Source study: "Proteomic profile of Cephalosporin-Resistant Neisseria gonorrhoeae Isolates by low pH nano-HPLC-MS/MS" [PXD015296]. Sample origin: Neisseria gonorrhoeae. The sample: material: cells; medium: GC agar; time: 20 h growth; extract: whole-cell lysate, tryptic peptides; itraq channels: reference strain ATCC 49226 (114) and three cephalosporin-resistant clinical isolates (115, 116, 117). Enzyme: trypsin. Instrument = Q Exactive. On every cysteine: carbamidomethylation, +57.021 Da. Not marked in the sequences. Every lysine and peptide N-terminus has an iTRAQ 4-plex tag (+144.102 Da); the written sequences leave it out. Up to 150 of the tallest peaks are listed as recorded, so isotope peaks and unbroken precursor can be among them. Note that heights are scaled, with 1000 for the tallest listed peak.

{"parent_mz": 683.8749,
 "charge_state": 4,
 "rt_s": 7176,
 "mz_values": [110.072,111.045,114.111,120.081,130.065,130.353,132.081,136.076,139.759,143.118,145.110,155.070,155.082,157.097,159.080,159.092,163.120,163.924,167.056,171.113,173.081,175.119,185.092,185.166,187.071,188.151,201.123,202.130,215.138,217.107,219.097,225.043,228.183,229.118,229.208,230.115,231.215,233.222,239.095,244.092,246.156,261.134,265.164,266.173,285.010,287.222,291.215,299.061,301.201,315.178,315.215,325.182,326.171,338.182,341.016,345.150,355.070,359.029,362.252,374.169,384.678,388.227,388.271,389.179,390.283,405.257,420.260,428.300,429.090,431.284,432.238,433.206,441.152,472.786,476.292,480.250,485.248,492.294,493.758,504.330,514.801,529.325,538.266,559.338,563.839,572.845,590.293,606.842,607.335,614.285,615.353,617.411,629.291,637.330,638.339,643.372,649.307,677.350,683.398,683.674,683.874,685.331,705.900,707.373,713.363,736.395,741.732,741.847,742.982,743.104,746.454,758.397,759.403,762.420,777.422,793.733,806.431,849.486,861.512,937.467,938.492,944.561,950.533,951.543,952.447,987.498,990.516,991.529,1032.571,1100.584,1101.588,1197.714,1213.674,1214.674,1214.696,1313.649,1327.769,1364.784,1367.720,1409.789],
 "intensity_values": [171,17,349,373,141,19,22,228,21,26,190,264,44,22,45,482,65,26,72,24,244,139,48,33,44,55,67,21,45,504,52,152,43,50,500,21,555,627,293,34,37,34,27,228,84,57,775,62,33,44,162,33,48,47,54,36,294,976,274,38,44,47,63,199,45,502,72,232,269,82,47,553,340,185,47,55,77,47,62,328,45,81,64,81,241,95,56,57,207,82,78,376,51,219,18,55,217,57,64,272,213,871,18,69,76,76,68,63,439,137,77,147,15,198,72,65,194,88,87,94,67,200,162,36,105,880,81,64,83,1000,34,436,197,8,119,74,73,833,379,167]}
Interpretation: RLN[Deamidated]NDTQLIITTTGNWELVNK, 75%; RLNN[Deamidated]DTQLIITTTGNWELVNK, 15%; R[Deamidated]LNNDTQLIITTTGNWELVNK, 5%
Too few site-determining ions to place the modification firmly.
Observed mass: 2731.470 Da
Explained peaks (top candidate): y1+ at 291.22 | y2+ at 405.26 | y3+ at 504.33 | y4+ at 617.41 | y5+ at 746.45 | b3+ at 529.33 | b3++ at 265.16 | b4+ at 643.37 | b5+ at 758.40 | b7+ at 987.50 | b8+ at 1100.58 | b9+ at 1213.67 | b9++ at 607.34 | y2-NH3+ at 388.23 | b7-H2O++ at 485.25 | b11-H2O+ at 1409.79 | b11-NH3++ at 705.90 | b13-H2O++ at 806.43 | precursor++++ at 683.87 | TTGN internal at 374.17 | W immonium at 159.09 | cleaved tag at 145.11 | reporter ion at 114.11 | b5+ isotope at 759.40 | b8+ isotope at 1101.59 | b9+ isotope at 1214.67